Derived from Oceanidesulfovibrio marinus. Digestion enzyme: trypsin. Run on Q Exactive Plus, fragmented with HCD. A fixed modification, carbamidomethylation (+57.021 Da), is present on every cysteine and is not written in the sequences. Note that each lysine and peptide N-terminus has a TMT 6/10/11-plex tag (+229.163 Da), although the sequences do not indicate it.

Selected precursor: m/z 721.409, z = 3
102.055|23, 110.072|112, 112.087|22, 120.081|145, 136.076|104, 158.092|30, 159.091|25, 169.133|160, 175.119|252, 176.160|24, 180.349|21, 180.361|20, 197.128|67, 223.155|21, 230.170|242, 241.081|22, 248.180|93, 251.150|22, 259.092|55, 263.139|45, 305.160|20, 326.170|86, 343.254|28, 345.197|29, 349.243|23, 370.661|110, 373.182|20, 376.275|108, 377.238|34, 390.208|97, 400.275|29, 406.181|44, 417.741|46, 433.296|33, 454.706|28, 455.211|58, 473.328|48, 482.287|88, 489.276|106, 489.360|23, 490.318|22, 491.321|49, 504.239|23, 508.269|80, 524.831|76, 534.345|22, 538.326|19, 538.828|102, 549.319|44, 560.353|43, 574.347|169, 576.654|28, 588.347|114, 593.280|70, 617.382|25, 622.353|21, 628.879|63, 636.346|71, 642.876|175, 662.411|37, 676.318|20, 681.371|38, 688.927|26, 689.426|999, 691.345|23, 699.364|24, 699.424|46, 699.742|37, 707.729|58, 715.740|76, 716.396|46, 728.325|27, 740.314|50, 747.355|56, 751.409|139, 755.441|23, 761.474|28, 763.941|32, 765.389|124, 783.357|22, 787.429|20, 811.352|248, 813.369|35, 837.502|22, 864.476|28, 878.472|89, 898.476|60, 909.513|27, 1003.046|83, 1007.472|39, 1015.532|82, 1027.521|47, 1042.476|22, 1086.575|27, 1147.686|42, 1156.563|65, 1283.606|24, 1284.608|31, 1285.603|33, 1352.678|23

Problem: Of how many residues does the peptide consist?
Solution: Number of residues: 15.

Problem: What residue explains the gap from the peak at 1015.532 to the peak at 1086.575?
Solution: The spacing of 71.043 matches alanine (A), whose residue mass is 71.037.

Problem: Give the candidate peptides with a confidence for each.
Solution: DKFNLAHIESGGIFR
Assignment confidence: 99%
Other candidates: none found

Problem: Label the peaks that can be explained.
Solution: 175.119 -> y1; 549.319 -> y5; 636.346 -> y6; 765.389 -> y7; 878.472 -> y8; 1015.532 -> y9; 508.269 -> y9^2+; 1086.575 -> y10; 909.513 -> y14^2+; 345.197 -> b1; 482.287 -> b4^2+; 538.828 -> b5^2+; 1147.686 -> b6; 574.347 -> b6^2+; 642.876 -> b7^2+; 699.424 -> b8^2+; 763.941 -> b9^2+; 864.476 -> b12^2+; 158.092 -> y1-NH3; 305.160 -> y2-NH3; 715.740 -> precursor-NH3^3+; 102.055 -> immonium E; 110.072 -> immonium H; 112.087 -> immonium R-NH3; 120.081 -> immonium F; 230.170 -> cleaved tag